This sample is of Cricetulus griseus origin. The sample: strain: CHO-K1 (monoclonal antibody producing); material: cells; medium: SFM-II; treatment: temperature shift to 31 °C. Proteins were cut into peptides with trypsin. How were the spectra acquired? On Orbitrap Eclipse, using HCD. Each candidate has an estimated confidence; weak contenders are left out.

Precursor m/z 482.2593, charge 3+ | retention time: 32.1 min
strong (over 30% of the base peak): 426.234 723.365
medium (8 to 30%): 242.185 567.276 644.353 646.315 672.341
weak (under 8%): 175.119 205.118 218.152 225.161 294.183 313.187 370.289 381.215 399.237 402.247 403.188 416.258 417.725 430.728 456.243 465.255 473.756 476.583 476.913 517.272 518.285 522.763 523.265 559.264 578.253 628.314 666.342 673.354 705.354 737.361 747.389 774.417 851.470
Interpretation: RLQC[Carbamidomethyl]LKEDVQR, probability 99%
Theoretical neutral mass: 1443.7616 Da; Share of listed intensity explained: 15%; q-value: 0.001; Source protein: Cell division cycle 5-like protein (A0A8C2MSL9); Organism: Cricetulus griseus; Measured neutral mass: 1443.756 Da
Matched peaks: 646.315 [y5], 517.272 [y4], 774.417 [y6], 175.119 [y1], 402.247 [y3], 476.583 [p-NH3^3+], 628.314 [y5-H2O], 456.243 [b7-NH3^2+]
Another precursor seems to contribute: LKGVGESFK, charge 2, m/z 482.78; its peaks: 242.185 [b2], 294.183 [y2], 381.215 [y3], 567.276 [y5], 666.342 [y6], 723.365 [y7]